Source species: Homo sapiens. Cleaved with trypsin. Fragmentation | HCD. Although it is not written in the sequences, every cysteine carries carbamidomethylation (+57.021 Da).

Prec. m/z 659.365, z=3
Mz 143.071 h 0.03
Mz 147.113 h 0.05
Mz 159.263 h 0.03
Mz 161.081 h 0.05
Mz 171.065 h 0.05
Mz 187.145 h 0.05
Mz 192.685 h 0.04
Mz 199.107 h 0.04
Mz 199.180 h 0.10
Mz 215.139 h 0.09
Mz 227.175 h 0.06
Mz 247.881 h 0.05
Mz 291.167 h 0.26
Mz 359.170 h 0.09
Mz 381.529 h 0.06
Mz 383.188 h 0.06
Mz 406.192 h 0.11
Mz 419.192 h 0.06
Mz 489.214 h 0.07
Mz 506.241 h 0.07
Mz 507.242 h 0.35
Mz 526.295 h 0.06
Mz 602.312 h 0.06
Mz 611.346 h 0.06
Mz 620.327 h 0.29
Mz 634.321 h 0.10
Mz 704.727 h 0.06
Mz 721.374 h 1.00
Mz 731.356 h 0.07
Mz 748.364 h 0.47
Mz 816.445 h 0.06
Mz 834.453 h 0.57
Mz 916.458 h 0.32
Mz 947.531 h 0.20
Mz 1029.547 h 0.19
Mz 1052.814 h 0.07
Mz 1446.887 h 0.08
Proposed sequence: NPFFLEPAIIITITDGSK
Confidence: 99%
PTMs: none | Molecular formula: C93H146N20O27 | Theoretical neutral mass: 1975.0666 Da | Intensity explained: 84% | Bond coverage: 12 of 17 | Protein match: Integrator complex subunit 6 (INTS6, Q9UL03)
Annotation:
y1: 147.113
internal IT-CO: 187.145
internal II-CO: 199.180
internal IT: 215.139
internal II: 227.175
y3: 291.167
b3: 359.170
y4: 406.192
b4-NH3: 489.214
b4: 506.241
y5: 507.242
y6-H2O: 602.312
y6: 620.327
internal PFFLE: 634.321
y7: 721.374
b6: 748.364
y8-H2O: 816.445
y8: 834.453
b8: 916.458
y9: 947.531
b9: 1029.547